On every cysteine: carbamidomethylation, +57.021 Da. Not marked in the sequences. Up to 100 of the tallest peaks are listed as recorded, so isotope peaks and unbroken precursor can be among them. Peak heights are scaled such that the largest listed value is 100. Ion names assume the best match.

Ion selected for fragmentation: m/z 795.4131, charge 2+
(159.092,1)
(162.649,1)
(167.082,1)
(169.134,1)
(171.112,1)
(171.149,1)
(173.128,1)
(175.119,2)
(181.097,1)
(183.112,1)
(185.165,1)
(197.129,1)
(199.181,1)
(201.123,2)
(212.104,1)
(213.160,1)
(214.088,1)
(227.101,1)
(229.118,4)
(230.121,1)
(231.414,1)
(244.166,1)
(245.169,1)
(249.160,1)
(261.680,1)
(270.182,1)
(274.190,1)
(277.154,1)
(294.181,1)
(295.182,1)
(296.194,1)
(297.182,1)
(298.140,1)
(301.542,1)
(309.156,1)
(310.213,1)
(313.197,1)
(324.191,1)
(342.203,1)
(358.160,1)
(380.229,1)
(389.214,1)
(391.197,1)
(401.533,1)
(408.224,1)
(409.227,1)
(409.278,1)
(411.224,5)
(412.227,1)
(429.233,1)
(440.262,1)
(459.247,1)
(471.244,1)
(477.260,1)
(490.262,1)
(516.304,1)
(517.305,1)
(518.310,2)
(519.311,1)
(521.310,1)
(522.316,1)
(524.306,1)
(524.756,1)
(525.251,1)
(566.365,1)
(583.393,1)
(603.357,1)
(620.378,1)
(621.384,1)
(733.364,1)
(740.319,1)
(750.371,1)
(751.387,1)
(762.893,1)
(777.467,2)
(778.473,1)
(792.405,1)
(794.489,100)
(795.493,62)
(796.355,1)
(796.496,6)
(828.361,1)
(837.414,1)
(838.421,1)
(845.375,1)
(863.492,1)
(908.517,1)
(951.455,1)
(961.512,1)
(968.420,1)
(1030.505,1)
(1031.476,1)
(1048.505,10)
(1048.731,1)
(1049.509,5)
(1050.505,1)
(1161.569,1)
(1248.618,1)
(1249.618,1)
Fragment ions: y4 389.21, y5 490.26, y7 750.37, y8 837.41, y9 951.46, y10 1048.51, y10^2+ 524.76, y12 1248.62, b2 229.12, b3 342.20, b4 429.23, y10-H2O 1030.51, y10-NH3 1031.48, b3-H2O 324.19, b4-H2O 411.22, b5-H2O 524.31, a2 201.12, int PN 212.10, b2 iso1 230.12, b4-H2O iso1 412.23, y8 iso1 838.42, y10 iso1 1049.51, y10 iso2 1050.51, y12 iso1 1249.62
Possible identities:
1. DLISIPNSPYTNAGK	0.99
Modifications: none; Elemental formula: C70H112N18O24; Monoisotopic mass: 1588.8097 Da; Precursor error: +1.2 ppm; Intensity explained: 16%; Bonds covered: 9 of 14; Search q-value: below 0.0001; Precursor neutral mass: 1588.812 Da

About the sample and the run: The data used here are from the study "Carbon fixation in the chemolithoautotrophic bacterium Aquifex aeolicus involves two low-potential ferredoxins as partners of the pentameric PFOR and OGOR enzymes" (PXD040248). The material is from Aquifex aeolicus. Experimental condition: strain: VF5; material: cells; medium: SME mineral medium with thiosulfate under H2/CO2; time: late exponential phase; extract: total protein extract (5% SDS), S-Trap digestion. Protease used: trypsin. The measurements used Q Exactive as the mass spectrometer and HCD for fragmentation.